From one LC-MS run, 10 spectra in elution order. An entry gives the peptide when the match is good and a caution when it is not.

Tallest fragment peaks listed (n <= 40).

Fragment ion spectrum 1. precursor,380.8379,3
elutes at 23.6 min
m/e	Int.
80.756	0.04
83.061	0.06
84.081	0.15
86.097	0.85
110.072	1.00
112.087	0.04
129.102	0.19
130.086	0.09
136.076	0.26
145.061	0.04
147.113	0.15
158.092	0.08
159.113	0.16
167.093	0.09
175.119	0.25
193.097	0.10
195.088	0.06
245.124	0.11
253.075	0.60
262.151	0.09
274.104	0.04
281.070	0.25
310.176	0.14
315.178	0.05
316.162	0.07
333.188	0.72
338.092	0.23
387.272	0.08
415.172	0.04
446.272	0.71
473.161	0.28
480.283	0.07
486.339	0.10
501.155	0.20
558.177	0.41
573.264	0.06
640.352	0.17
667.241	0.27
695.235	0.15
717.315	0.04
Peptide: C(+39.99)HGYGHIASR (75%)
Assignments:
- 86.097: imm(L/I)
- 110.072: imm(H)
- 112.087: imm(R-NH3)
- 136.076: imm(Y)
- 158.092: y1-NH3
- 167.093: int(HG-CO)
- 175.119: y1
- 195.088: int(HG)
- 245.124: y2-NH3
- 253.075: a2
- 262.151: y2
- 281.070: b2
- 315.178: y3-H2O
- 316.162: y3-NH3
- 333.188: y3
- 338.092: b3
- 415.172: int(HGYG)
- 446.272: y4
- 473.161: a4
- 501.155: b4
- 558.177: b5
- 640.352: y6
- 667.241: a6
- 695.235: b6

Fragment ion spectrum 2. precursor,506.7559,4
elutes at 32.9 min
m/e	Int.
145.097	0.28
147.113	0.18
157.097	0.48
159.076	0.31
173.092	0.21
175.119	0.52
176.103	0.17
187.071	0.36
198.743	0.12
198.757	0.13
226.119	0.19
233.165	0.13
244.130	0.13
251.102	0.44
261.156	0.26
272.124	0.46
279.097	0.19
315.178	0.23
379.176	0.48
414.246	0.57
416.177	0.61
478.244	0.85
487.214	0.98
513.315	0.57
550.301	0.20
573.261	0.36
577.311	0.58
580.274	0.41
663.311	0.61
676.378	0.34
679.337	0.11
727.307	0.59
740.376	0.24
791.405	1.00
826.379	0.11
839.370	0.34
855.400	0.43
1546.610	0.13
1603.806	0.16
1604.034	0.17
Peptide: (+57.02)-TQEALQAEEDKVNHLNK (40%)
Assignments:
- 147.113: y1
- 159.076: b1
- 244.130: y2-NH3
- 261.156: y2
- 416.177: b3
- 487.214: b4

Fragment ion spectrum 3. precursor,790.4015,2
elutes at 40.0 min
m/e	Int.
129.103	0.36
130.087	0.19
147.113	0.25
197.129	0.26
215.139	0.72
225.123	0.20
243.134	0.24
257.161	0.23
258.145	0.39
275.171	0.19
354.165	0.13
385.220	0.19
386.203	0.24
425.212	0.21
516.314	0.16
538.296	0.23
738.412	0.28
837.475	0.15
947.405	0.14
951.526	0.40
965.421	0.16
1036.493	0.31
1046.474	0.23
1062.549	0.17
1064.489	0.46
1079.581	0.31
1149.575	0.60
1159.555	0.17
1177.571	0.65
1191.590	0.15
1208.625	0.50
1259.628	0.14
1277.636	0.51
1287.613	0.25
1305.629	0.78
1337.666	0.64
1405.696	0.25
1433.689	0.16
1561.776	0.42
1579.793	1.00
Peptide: unknown

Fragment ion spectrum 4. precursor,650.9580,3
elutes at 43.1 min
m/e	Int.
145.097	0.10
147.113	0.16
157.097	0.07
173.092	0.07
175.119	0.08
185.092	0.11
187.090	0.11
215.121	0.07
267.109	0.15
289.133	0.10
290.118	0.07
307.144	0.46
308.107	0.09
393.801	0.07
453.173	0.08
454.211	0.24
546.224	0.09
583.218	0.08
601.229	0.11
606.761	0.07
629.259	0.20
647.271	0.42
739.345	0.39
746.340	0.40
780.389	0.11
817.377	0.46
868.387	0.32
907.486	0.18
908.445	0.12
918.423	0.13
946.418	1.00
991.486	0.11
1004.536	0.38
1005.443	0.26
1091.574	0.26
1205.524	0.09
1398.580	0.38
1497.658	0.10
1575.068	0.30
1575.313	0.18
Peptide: M(+15.99)LDS(-18.01)TTVAEHEGEVFC(+57.02)K (25%); alternatively M(+15.99)LDSTT(-18.01)VAEHEGEVFC(+57.02)K (20%); alternatively M(+15.99)LD(-18.01)STTVAEHEGEVFC(+57.02)K (20%); alternatively M(+15.99)LDST(-18.01)TVAEHEGEVFC(+57.02)K (20%)
Localization is not certain.
Assignments for the leading candidate:
- 147.113: y1
- 267.109: int(EH)
- 289.133: y2-H2O
- 290.118: y2-NH3
- 307.144: y2
- 308.107: int(FC(+57.02))
- 453.173: int(EHEG)
- 454.211: y3
- 546.224: b5
- 606.761: b11 2+
- 629.259: b6-H2O
- 647.271: b6
- 739.345: y6
- 746.340: b7
- 817.377: b8
- 868.387: y7
- 918.423: a9
- 946.418: b9
- 1005.443: y8
- 1205.524: y10
- 1398.580: b13
- 1497.658: b14

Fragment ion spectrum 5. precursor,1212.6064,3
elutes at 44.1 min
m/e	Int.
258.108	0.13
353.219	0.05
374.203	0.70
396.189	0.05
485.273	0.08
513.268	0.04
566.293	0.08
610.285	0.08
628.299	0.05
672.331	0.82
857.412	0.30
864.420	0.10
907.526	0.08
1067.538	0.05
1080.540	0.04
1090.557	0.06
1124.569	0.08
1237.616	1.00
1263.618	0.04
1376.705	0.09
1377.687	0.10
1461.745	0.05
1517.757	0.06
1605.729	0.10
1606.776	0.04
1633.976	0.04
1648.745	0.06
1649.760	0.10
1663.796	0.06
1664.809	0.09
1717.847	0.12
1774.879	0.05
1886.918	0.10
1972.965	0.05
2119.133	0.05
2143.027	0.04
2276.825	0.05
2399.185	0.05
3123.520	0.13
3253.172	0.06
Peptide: VGVP(+15.99)GSP(+15.99)GSIGGIGDRGPP(+15.99)GPIGPSGQP(+15.99)GPIGQP(+15.99)GQP(+15.99)GGK (35%)
Assignments:
- 258.108: int(P(+15.99)GS)
- 374.203: y4
- 396.189: int(QP(+15.99)GP)
- 485.273: a6
- 513.268: b6
- 566.293: int(P(+15.99)GPIGQ)
- 672.331: y7
- 857.412: y9
- 1067.538: y11
- 1124.569: y12
- 1237.616: y13
- 1263.618: y27 2+
- 1606.776: y17
- 1663.796: y18
- 1664.809: y18 13C
- 2399.185: b27
- 3123.520: y34

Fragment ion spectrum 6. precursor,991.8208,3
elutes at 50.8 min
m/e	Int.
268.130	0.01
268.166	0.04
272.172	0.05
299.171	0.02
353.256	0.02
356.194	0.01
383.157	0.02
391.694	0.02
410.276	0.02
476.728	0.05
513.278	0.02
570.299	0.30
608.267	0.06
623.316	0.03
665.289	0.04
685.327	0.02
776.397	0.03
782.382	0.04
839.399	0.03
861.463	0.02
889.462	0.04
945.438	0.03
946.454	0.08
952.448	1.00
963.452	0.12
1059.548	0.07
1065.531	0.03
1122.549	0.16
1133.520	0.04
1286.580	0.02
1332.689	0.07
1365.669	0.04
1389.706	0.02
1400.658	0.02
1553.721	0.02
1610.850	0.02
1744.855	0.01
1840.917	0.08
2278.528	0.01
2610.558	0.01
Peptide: GLQGPP(+15.99)GPGGEP(+15.99)GPP(+15.99)GPSGPLGIP(+15.99)GPDGPSGPR (60%)
Assignments:
- 268.130: int(GPP(+15.99))
- 268.166: int(GPL)
- 272.172: y2
- 299.171: b3
- 356.194: b4
- 383.157: int(P(+15.99)GPD)
- 391.694: y8 2+
- 476.728: y10 2+
- 513.278: y5
- 570.299: y6
- 623.316: b7
- 685.327: y7
- 782.382: y8
- 839.399: y9
- 945.438: b11-H2O
- 952.448: y10
- 963.452: b11
- 1065.531: y11
- 1122.549: y12
- 1133.520: b13
- 1332.689: y14
- 1389.706: y15
- 1840.917: y20

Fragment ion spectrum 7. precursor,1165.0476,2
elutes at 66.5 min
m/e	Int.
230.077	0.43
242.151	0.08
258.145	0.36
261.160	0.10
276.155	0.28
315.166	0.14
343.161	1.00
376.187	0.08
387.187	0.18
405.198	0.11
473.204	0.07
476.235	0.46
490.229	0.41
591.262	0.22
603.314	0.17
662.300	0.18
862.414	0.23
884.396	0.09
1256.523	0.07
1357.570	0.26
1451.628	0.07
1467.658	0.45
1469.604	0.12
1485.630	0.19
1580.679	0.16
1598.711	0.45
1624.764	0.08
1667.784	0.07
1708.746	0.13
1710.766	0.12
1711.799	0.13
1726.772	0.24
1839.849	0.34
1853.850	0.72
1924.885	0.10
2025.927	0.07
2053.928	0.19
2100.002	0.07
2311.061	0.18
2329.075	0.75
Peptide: NDLFLQLQTEQDSLADAEEK with a sodium ion in place of a proton (+21.982 Da); the site is not settled (90%)
Assignments:
- 230.077: b2
- 242.151: int(LQ)
- 258.145: y2-H2O
- 261.160: int(LF)
- 276.155: y2
- 315.166: a3
- 343.161: b3
- 376.187: int(DLF)
- 387.187: y3-H2O
- 405.198: y3
- 473.204: b4-NH3
- 476.235: y4
- 490.229: b4
- 591.262: y5
- 603.314: b5
- 662.300: y6
- 862.414: y8
- 1256.523: y11
- 1357.570: y12
- 1485.630: y13
- 1598.711: y14
- 1667.784: b14
- 1726.772: y15
- 1839.849: y16
- 1853.850: b16
- 1924.885: b17
- 2025.927: a18
- 2053.928: b18
- 2100.002: y18
- 2329.075: parent

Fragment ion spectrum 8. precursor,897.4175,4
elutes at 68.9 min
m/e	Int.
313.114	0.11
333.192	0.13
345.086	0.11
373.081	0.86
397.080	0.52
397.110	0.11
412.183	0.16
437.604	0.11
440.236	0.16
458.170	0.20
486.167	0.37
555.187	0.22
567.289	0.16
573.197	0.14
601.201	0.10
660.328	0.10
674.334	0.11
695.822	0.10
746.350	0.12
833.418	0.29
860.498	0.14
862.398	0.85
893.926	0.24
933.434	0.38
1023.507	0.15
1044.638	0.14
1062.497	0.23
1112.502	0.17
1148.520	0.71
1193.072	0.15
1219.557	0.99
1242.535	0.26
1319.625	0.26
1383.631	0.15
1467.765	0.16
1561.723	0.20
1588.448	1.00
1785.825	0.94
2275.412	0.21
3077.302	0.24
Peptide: C(+39.99)DNLSADGASVIGLQM(+15.99)GLPQNQVASQAGMSFGAHR (35%)
Assignments:
- 345.086: a3
- 373.081: b3
- 440.236: y4
- 458.170: a4
- 486.167: b4
- 555.187: b5-H2O
- 567.289: int(PQNQV)
- 573.197: b5
- 674.334: y6
- 862.398: y8
- 933.434: y9
- 1148.520: y11
- 1219.557: y12
- 1785.825: y17

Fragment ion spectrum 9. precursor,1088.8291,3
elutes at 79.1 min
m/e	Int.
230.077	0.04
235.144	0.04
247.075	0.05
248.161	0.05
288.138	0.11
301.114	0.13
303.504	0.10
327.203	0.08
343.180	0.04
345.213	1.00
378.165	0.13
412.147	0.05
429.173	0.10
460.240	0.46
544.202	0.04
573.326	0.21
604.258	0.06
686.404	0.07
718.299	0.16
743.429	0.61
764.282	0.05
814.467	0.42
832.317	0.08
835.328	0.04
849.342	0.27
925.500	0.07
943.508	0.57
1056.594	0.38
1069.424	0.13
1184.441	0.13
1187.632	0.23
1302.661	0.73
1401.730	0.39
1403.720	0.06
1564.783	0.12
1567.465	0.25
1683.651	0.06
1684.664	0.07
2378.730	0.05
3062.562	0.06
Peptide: VMGMGQNM(+15.99)GYDAQNDAYVDMIEAGIIDPTK as its M+1 isotope (90%)
Assignments:
- 230.077: int(ND)
- 247.075: int(DM)
- 248.161: y2
- 288.138: b3
- 301.114: int(NDA)
- 327.203: y3-H2O
- 345.213: y3
- 378.165: int(YVD)
- 429.173: int(DAQN)
- 460.240: y4
- 573.326: y5
- 604.258: b6
- 686.404: y6
- 718.299: b7
- 743.429: y7
- 814.467: y8
- 925.500: y9-H2O
- 943.508: y9
- 1056.594: y10
- 1187.632: y11
- 1302.661: y12
- 1401.730: y13
- 1564.783: y14

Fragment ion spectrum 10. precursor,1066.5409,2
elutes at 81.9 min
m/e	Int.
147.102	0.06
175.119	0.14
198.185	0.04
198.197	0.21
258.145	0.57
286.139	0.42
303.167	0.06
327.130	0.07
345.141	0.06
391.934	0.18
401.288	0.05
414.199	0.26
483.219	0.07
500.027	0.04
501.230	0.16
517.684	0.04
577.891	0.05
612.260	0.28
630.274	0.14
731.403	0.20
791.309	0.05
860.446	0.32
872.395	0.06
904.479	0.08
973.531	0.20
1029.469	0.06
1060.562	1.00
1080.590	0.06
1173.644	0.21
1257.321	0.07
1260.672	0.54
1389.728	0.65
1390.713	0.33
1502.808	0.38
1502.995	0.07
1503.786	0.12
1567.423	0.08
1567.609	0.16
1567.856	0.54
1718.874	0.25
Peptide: (+57.02)-DLQSEIESLSLENSELIR (70%)
Assignments:
- 175.119: y1
- 258.145: a2
- 286.139: b2
- 327.130: int(QSE-H2O)
- 345.141: int(QSE)
- 401.288: y3
- 414.199: b3
- 483.219: b4-H2O
- 501.230: b4
- 612.260: b5-H2O
- 630.274: b5
- 731.403: y6
- 860.446: y7
- 872.395: b7
- 973.531: y8
- 1060.562: y9
- 1173.644: y10
- 1260.672: y11
- 1389.728: y12
- 1502.808: y13
- 1718.874: y15

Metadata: The sample derives from Schistosoma mansoni. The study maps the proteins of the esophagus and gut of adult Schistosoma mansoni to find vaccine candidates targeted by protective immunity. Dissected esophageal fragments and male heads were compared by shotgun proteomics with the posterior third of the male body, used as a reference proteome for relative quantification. Experimental condition: material: esophageal fragment; time: adult, 45 days after mouse infection. Enzymatic digestion was performed using trypsin.